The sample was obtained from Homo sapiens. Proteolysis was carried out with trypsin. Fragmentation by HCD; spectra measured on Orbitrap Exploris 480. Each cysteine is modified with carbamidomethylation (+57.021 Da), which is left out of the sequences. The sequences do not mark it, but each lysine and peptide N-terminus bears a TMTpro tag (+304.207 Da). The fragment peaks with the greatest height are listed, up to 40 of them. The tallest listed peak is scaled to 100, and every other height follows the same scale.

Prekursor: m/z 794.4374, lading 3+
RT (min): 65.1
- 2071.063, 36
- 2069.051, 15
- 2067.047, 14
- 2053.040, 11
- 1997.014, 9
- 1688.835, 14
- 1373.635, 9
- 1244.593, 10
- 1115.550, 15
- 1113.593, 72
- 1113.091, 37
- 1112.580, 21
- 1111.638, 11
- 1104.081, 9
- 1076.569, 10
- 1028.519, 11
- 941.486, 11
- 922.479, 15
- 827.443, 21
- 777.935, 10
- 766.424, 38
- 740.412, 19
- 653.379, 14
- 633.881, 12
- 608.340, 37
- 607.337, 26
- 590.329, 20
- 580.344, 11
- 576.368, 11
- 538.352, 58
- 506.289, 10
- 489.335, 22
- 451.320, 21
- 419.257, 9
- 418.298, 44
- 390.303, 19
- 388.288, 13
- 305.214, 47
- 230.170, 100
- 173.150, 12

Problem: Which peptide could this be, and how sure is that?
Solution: LASKEESSNSSDSK
Confidence: confident

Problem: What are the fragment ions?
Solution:
- intact tag, 305.214
- a1, 390.303
- b1, 418.298
- y1, 451.320
- b2, 489.335
- y2, 538.352
- b3, 576.368
- b6++, 633.881
- y3, 653.379
- y4, 740.412
- b9++, 777.935
- y5, 827.443
- b12++, 922.479
- y6, 941.486
- y7, 1028.519
- y8, 1115.550
- y9, 1244.593
- y10, 1373.635

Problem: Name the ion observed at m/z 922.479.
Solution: mz=922.479; ion=b12++; description=the first 12 residues (LASKEESSNSSD), charge 2+

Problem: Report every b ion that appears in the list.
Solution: b1, b2, b3, b6, b9 and b12.

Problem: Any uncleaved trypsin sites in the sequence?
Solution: 1, located after K4.

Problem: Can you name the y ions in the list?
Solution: y1, y2, y3, y4, y5, y6, y7, y8, y9 and y10.